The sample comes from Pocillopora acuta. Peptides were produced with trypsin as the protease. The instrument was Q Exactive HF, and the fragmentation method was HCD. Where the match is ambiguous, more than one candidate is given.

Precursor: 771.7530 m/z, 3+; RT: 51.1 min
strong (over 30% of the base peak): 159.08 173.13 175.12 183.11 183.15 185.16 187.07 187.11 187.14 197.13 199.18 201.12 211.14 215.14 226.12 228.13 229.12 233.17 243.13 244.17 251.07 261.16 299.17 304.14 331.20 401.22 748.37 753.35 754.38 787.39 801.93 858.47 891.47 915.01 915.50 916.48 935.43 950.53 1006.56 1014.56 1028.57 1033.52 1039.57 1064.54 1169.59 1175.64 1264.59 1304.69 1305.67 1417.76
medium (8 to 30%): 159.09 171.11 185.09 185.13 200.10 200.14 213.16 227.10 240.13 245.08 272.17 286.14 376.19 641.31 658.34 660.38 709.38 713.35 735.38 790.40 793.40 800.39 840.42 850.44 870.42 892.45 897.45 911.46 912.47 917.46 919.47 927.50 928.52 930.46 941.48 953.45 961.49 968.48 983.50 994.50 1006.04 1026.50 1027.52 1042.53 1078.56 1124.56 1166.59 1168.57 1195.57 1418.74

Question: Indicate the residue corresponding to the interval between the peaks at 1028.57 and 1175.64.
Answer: The match is phenylalanine (F): gap 147.07, residue mass 147.07.

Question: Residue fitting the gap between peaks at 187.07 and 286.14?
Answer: A difference of 99.07 is observed; it matches valine (V), residue mass 99.07.

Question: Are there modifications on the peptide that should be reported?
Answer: No.

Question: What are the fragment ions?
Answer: y2 at 244.17; y3 at 331.20; y7 at 787.39; y8 at 915.50; y9 at 1028.57; y10 at 1175.64; y11 at 1304.69; y12 at 1417.76; y12^2+ at 709.38; y14^2+ at 801.93; y15^2+ at 858.47; y16^2+ at 915.01; y17^2+ at 950.53; y18^2+ at 1014.56; b2 at 187.07; b3 at 286.14; y6-NH3 at 641.31; y14-NH3^2+ at 793.40; y18-NH3^2+ at 1006.04; b18-NH3^2+ at 983.50; a2 at 159.08; internal VQA at 299.17

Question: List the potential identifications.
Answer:
1. GEVQALLNAIEFLKENNVSPK 99%

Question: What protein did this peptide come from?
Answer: PROP1-like PPR domain-containing protein (PMEA_00026803, A0AAU9XN12, Pocillopora meandrina), residues 968 to 988.

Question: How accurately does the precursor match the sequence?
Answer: Theory gives m/z 771.7531; the error is then -0.2 ppm.